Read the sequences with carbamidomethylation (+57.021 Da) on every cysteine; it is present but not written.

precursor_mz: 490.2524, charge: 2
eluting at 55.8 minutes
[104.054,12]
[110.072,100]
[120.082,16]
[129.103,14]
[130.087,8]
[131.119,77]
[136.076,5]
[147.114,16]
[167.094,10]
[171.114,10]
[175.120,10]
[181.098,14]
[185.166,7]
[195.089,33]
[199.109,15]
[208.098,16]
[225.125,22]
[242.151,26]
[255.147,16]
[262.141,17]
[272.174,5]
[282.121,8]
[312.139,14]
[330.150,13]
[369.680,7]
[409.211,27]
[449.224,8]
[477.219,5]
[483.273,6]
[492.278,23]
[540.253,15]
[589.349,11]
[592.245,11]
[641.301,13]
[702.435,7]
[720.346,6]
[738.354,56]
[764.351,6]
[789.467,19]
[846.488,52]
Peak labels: 147.114 y1 | 262.141 y2 | 409.211 y3 | 540.253 y4 | 641.301 y5 | 738.354 y6 | 369.680 y6++ | 242.151 b2 | 129.103 y1-H2O | 130.087 y1-NH3 | 720.346 y6-H2O | 225.125 b2-NH3 | 312.139 internal PTM-H2O | 330.150 internal PTM | 477.219 internal PTMF | 592.245 internal PTMFD | 104.054 imm M | 120.082 imm F
Suggested sequence: LQPTMFDK (confidence 99%)
Modifications: none | Formula: C44H70N10O13S | Bond coverage: 6 of 7 | Protein's organism: Candida albicans | Observed mass: 978.490 Da

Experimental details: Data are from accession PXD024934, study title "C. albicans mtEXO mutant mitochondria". Material from Candida albicans was analysed. Sample details: material: isolated mitochondria; extract: FASP trypsin digest. The peptides come from proteins digested with trypsin. Tandem mass spectra were obtained on LTQ Orbitrap Elite by means of HCD fragmentation.